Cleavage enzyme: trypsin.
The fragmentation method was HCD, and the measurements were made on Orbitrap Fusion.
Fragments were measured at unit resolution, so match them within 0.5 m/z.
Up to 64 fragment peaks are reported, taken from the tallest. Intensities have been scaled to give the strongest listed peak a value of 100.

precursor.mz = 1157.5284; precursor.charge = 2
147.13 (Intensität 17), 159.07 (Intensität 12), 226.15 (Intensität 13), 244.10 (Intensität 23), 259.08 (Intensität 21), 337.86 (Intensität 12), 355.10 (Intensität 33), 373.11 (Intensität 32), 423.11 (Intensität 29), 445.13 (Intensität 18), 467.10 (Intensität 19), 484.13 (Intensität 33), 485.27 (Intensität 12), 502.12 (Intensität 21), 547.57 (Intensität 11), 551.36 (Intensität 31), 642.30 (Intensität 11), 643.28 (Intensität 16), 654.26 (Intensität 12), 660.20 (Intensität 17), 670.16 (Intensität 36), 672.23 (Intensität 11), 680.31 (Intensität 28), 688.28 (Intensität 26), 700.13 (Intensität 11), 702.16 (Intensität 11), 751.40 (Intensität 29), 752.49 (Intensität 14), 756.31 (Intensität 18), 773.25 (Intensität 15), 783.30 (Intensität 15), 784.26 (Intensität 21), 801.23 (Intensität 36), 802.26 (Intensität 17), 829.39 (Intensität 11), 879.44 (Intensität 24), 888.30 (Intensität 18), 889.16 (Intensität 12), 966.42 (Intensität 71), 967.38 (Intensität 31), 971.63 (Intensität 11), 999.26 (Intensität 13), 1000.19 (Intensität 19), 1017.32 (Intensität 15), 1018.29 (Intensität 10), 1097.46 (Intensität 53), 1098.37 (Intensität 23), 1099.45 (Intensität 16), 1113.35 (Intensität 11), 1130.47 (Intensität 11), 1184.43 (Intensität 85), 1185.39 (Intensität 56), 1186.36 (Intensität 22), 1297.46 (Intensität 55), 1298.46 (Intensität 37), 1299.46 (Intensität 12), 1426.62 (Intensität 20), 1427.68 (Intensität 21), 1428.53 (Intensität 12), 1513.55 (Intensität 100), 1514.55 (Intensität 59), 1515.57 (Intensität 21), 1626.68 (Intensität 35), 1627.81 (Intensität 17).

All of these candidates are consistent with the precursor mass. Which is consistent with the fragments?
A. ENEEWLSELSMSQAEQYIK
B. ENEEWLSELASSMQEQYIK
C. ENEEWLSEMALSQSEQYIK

Best fit: A

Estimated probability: 99%
Marked peaks: 147.13 y1, 423.11 y3, 551.36 y4, 680.31 y5, 751.40 y6, 879.44 y7, 966.42 y8, 1097.46 y9, 1184.43 y10, 1297.46 y11, 1426.62 y12, 1513.55 y13, 1626.68 y14, 971.63 y16^2, 244.10 b2, 373.11 b3, 502.12 b4, 688.28 b5, 801.23 b6, 888.30 b7, 1017.32 b8, 1130.47 b9, 226.15 b2-H2O, 355.10 b3-H2O, 484.13 b4-H2O, 670.16 b5-H2O, 783.30 b6-H2O, 784.26 b6-NH3, 999.26 b8-H2O, 1000.19 b8-NH3, 1113.35 b9-NH3, 660.20 a5, 773.25 a6, 159.07 W immonium, 485.27 b4-H2O iso1, 752.49 y6 iso1, 802.26 b6 iso1, 889.16 b7 iso1, 967.38 y8 iso1, 1018.29 b8 iso1, 1098.37 y9 iso1, 1185.39 y10 iso1, 1298.46 y11 iso1, 1427.68 y12 iso1, 1514.55 y13 iso1, 1627.81 y14 iso1